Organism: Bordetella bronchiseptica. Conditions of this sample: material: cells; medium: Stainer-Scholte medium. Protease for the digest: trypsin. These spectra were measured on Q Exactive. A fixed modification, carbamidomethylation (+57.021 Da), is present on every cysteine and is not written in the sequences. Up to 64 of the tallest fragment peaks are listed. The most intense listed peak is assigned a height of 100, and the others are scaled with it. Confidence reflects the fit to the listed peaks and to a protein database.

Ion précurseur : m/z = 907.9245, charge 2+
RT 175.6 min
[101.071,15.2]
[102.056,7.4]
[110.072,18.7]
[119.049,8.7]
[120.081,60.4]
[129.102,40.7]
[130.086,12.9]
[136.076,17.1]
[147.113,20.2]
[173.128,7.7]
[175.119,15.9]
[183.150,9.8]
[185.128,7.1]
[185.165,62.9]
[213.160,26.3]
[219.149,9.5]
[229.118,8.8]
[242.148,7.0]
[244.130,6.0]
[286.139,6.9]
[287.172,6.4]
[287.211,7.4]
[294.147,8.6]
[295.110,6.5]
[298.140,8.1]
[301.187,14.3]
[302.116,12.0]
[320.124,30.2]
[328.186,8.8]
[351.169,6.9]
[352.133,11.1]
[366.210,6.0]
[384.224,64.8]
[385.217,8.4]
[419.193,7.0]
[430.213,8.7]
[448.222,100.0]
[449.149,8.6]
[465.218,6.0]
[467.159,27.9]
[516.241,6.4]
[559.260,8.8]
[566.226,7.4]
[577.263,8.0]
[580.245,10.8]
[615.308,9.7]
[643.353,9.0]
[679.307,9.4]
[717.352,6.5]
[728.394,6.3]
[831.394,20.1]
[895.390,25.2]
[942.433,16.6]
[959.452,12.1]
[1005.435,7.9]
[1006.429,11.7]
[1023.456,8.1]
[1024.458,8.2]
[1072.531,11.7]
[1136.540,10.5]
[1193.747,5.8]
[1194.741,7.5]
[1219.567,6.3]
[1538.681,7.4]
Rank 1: VIDGFM[Oxidation]IQGGGFEPGM[Oxidation]K
Certainty: 0.99
Also possible: n/a
Mods: oxidation on M6 and oxidation on M16
Elemental formula: C80H123N19O25S2
Calculated mass: 1813.8379 Da
Bonds covered: 10 of 16
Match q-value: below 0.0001
Source protein: Peptidyl-prolyl cis-trans isomerase (L490_1506, A0ABR4RAL3)
Protein positions: 93-109
Neutral mass: 1813.834 Da
Order not shown by the fragments: V1-I2, G4-M6, G9-F12
Fragment annotation:
[101.071,15.2] immonium Q
[102.056,7.4] immonium E
[110.072,18.7] ?
[119.049,8.7] ?
[120.081,60.4] immonium F
[129.102,40.7] y1-18
[130.086,12.9] y1-17
[136.076,17.1] ?
[147.113,20.2] y1
[173.128,7.7] ?
[175.119,15.9] ?
[183.150,9.8] ?
[185.128,7.1] ?
[185.165,62.9] a2
[213.160,26.3] b2
[219.149,9.5] ?
[229.118,8.8] internal ID
[242.148,7.0] internal IQ
[244.130,6.0] ?
[286.139,6.9] internal IDG
[287.172,6.4] y3-64
[287.211,7.4] ?
[294.147,8.6] y2
[295.110,6.5] internal FM[Oxidation]
[298.140,8.1] ?
[301.187,14.3] ?
[302.116,12.0] internal PGM[Oxidation]
[320.124,30.2] internal DGF
[328.186,8.8] b3
[351.169,6.9] y3
[352.133,11.1] internal GFM[Oxidation]
[366.210,6.0] ?
[384.224,64.8] y4-64
[385.217,8.4] ?
[419.193,7.0] ?
[430.213,8.7] y4-18
[448.222,100.0] y4
[449.149,8.6] ?
[465.218,6.0] internal GFM[Oxidation]I
[467.159,27.9] internal DGFM[Oxidation]
[516.241,6.4] ?
[559.260,8.8] y5-18
[566.226,7.4] ?
[577.263,8.0] y5
[580.245,10.8] ?
[615.308,9.7] b6-64
[643.353,9.0] ?
[679.307,9.4] b6
[717.352,6.5] y7-64
[728.394,6.3] b7-64
[831.394,20.1] y9-64
[895.390,25.2] y9
[942.433,16.6] ?
[959.452,12.1] y10-64
[1005.435,7.9] y10-18
[1006.429,11.7] y10-17
[1023.456,8.1] y10
[1024.458,8.2] y10+i
[1072.531,11.7] ?
[1136.540,10.5] y11
[1193.747,5.8] ?
[1194.741,7.5] ?
[1219.567,6.3] ?
[1538.681,7.4] ?